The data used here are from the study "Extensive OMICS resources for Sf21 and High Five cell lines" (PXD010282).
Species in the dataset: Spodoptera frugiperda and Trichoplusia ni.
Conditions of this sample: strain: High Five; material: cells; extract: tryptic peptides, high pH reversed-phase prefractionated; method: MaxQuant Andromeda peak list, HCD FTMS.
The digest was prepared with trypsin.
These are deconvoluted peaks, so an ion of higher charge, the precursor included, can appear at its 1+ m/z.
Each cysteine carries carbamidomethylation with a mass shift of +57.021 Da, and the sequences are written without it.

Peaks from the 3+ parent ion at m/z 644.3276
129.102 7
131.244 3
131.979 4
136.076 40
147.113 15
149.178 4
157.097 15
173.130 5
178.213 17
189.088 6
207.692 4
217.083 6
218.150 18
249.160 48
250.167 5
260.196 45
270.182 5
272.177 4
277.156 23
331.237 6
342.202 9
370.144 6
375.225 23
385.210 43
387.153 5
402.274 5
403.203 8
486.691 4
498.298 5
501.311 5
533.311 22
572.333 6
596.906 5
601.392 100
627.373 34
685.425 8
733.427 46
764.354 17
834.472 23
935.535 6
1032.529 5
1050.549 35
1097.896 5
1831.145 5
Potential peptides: {"YLTSSETVDTTSIMAIAK": "99%"}
Modified residues: none; Elemental formula: C83H139N19O31S; Matched intensity: 47%; Backbone bonds with an ion: 10 of 17; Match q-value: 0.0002; Taxon: Trichoplusia ni; Neutral mass: 1929.961 Da
Annotation:
- y1-H2O, 129.10
- imm Y, 136.08
- y1, 147.11
- int. TS, 189.09
- int. SE, 217.08
- y2, 218.15
- a2, 249.16
- b2, 277.16
- y3, 331.24
- y4, 402.27
- int. SIMA, 403.20
- y5, 533.31
- y7, 733.43
- b7-H2O, 764.35
- y8, 834.47
- y9, 935.54
- y10-H2O, 1032.53
- y10, 1050.55